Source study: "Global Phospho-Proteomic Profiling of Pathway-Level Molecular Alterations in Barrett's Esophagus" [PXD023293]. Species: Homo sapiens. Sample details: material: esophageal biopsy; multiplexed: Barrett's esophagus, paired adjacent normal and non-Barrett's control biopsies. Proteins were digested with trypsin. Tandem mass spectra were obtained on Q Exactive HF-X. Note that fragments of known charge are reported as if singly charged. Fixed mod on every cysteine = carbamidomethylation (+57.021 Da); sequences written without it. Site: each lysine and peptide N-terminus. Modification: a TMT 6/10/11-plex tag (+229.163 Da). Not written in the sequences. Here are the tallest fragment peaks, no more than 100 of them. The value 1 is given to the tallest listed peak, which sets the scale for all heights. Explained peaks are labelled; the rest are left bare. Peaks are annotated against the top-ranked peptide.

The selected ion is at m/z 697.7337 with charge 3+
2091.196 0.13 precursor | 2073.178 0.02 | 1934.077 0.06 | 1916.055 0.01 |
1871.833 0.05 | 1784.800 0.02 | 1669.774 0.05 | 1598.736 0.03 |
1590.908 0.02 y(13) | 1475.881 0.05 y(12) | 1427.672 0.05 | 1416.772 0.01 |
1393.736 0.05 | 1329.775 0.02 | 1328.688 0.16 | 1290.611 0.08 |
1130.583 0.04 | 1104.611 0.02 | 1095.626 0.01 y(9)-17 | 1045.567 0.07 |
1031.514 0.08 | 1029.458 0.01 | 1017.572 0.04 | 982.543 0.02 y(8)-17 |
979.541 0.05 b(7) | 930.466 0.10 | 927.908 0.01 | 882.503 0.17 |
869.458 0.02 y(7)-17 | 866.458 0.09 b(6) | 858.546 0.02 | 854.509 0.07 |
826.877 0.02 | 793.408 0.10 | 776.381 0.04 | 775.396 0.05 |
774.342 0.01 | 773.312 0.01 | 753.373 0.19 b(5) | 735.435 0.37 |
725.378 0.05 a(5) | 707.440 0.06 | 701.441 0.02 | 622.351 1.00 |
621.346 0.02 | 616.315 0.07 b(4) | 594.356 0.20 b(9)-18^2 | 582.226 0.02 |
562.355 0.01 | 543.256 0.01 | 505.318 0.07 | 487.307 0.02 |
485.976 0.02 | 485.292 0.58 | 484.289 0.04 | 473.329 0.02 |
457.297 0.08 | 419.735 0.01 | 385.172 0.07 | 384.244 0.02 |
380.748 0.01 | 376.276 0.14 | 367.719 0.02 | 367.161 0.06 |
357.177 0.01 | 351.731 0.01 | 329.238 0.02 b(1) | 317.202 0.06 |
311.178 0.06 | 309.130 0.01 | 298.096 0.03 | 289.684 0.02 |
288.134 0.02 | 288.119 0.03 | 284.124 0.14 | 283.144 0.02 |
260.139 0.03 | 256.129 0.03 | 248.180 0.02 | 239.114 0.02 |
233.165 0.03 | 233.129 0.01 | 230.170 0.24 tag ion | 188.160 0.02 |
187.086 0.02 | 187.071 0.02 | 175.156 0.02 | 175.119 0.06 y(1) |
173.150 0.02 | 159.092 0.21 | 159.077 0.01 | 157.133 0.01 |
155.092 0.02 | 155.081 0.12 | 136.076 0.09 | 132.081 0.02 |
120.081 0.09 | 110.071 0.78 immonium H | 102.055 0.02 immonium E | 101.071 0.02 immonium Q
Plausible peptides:
1) VGDDHLLLLQGEQLRR - 90%
Modifications: only the fixed ones
Theoretical neutral mass: 2090.1799 Da
Error: -0.3 ppm
Matched intensity: 27%
Cleavages seen: 7 of 15
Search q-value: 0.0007
Protein match: Kallikrein-10 (KLK10, O43240)
Protein's organism: Homo sapiens